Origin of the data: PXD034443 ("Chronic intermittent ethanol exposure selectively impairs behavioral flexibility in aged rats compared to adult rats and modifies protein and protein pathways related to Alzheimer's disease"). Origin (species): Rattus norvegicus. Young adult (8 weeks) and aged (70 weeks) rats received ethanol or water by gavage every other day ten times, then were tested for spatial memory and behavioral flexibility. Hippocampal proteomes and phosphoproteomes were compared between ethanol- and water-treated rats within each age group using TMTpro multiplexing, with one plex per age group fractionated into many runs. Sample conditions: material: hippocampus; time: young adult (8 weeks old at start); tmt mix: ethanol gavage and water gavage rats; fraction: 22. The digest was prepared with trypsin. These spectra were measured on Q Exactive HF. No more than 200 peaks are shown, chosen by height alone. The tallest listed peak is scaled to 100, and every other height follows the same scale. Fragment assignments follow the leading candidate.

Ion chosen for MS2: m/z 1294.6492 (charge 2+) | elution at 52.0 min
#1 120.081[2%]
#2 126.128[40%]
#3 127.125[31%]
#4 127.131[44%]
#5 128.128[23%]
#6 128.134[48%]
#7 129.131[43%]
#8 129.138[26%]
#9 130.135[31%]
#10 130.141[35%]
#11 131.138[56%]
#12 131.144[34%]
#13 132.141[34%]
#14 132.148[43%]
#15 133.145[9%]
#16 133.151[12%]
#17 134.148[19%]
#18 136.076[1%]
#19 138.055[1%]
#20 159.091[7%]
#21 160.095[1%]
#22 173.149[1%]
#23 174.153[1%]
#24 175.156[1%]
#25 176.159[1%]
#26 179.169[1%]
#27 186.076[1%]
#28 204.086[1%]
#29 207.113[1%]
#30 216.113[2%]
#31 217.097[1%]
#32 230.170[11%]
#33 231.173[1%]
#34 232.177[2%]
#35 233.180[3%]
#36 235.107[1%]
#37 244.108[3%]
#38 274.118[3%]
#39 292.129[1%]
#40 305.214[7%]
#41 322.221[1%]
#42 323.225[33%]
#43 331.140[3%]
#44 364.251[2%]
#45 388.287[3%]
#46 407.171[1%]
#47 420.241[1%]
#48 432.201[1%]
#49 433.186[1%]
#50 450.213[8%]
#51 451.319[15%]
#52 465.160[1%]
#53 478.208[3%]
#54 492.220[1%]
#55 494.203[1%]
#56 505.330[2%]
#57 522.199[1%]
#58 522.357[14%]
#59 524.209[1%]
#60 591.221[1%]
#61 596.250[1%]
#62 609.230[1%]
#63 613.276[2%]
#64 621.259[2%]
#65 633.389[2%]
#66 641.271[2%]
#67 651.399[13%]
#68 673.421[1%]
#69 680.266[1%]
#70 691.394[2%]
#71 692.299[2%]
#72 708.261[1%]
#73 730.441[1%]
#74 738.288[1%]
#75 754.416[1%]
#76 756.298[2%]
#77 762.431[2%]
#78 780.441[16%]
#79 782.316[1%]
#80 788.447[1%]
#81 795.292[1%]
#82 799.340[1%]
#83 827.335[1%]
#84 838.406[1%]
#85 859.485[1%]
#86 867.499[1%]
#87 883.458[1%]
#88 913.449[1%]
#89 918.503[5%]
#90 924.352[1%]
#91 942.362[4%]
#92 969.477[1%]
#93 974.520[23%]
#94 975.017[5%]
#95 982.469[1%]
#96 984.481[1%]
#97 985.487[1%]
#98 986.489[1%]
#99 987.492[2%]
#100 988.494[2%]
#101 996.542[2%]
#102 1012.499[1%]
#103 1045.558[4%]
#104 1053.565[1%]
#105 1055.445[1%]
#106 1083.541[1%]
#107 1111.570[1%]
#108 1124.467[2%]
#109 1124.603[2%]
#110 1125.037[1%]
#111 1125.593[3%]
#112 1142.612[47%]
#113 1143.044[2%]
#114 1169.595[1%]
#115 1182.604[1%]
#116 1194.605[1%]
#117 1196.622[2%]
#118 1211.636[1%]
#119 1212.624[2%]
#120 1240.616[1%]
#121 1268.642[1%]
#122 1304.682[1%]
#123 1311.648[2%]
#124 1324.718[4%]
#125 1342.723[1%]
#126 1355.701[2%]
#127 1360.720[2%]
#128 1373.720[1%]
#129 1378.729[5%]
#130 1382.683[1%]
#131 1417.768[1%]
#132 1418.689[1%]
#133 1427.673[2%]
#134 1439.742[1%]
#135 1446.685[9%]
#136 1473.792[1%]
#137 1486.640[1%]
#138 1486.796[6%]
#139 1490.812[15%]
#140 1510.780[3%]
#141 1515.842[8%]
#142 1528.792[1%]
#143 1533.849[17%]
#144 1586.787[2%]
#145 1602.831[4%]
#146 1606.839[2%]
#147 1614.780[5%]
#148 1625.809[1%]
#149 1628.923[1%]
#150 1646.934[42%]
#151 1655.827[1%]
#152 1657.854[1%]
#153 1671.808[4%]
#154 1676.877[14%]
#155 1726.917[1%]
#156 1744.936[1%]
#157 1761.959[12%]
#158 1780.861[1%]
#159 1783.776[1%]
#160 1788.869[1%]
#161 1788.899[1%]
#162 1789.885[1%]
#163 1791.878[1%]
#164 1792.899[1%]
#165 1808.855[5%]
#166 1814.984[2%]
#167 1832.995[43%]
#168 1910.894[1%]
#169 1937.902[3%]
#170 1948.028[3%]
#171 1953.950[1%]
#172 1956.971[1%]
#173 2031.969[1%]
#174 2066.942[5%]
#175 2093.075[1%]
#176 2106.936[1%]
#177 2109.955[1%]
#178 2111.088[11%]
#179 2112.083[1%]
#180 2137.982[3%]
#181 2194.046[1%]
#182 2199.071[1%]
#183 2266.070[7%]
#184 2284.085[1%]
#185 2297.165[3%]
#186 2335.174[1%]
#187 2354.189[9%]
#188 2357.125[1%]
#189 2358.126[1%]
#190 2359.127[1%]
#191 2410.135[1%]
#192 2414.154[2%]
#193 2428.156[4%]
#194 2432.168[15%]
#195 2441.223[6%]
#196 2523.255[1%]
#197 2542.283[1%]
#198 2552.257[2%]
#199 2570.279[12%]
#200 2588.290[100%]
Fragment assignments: y1 +K[+304.2071] at 451.319; y2 +A at 522.357; y3 +E at 651.399; y4 +E at 780.441; y6 +GH at 974.520; y7 +A at 1045.558; y8 +P at 1142.612; y10 +LS at 1342.723; y12 +AD at 1528.792; b10 at 1446.685; b12 +PA at 1614.780; b13 +G at 1671.808; b14 +H at 1808.855; b15 +E at 1937.902; b16 +E at 2066.942; b17 +A at 2137.982; y2-NH3 at 505.330; y3-H2O at 633.389; y4-H2O at 762.431; y8-H2O at 1124.603; y8-NH3 at 1125.593; y9-H2O at 1211.636; y9-NH3 at 1212.624; y10-H2O at 1324.718; y11-H2O at 1439.742; y12-H2O at 1510.780; y13-H2O at 1625.809; y14-H2O at 1788.869; y16-H2O at 2031.969; a10 at 1418.689; a12 at 1586.787; a14 at 1780.861; prec at 2588.290; internal SGW at 331.140; internal GWY at 407.171; internal YDAD at 465.160; internal PAGHE at 492.220; internal SGWY at 494.203; internal GWYD at 522.199; internal PAGHEE at 621.259; imm(F) at 120.081; imm(Y) at 136.076; imm(W) at 159.091; cleaved tag at 305.214; reporter at 126.128; reporter at 127.125; reporter at 127.131; reporter at 128.128; reporter at 128.134; reporter at 129.131; reporter at 129.138; reporter at 130.135; reporter at 130.141; reporter at 131.138; reporter at 131.144; reporter at 132.141; reporter at 132.148; reporter at 133.145; reporter at 133.151; reporter at 134.148; imm(W) isotope at 160.095; y14-H2O isotope at 1789.885
Call: [+304.2071]-FSGWYDADLSPAGHEEAK[+304.2071]
Confidence in the match: confident
Mods: a TMTpro tag on the N-terminus and a TMTpro tag on K18
Error: -0.1 ppm
Cleavages seen: 10 of 17
Organism: Rattus norvegicus
Neutral mass: 2587.284 Da